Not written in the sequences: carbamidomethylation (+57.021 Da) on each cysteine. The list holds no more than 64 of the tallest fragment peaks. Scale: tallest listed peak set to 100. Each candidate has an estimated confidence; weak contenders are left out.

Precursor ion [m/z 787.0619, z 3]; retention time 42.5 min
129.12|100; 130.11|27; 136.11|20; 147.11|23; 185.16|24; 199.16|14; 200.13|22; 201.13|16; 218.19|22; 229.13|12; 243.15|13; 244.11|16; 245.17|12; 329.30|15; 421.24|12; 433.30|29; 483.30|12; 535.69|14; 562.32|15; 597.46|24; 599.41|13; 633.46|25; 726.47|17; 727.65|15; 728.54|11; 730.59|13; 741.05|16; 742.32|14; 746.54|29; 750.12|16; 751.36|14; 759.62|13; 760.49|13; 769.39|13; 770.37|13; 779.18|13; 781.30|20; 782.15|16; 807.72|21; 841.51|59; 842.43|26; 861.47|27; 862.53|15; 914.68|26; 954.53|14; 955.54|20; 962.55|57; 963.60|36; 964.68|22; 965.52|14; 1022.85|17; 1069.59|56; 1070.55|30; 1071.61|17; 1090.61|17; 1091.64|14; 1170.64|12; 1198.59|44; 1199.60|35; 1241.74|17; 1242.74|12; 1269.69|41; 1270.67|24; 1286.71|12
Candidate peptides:
1. VRNLNEDIDEAKTDLAESQAK: firm
PTMs: none | Elemental formula: C97H163N29O39 | Theoretical neutral mass: 2358.1663 Da | Mass error: -1.0 ppm | Bond coverage: 16 of 20 | Residues whose order the peaks leave open: V1-L4, S18-Q19
Assignments: 147.11 -> y1; 218.19 -> y2; 433.30 -> y4; 562.32 -> y5; 633.46 -> y6; 746.54 -> y7; 861.47 -> y8; 962.55 -> y9; 1090.61 -> y10; 483.30 -> b4; 597.46 -> b5; 726.47 -> b6; 841.51 -> b7; 421.24 -> b7^2; 954.53 -> b8; 1069.59 -> b9; 1198.59 -> b10; 1269.69 -> b11; 750.12 -> b13^2; 807.72 -> b14^2; 741.05 -> b13-H2O^2; 781.30 -> prec-H2O^3; 842.43 -> b7 M+1; 862.53 -> y8 M+1; 963.60 -> y9 M+1; 1070.55 -> b9 M+1; 1091.64 -> y10 M+1; 1199.60 -> b10 M+1; 1270.67 -> b11 M+1

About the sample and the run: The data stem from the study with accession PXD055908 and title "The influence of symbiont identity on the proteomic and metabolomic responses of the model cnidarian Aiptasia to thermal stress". Sample source (organism): Exaiptasia diaphana. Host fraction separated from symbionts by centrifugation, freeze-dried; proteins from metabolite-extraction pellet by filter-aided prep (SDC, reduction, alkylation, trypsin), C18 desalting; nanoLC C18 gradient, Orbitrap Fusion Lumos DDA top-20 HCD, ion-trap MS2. The sample: material: host tissue fraction (symbionts removed). Cleaved with trypsin. The instrument was Orbitrap Fusion Lumos, and the fragmentation method was HCD. Fragments were measured at unit resolution, so match them within 0.5 m/z.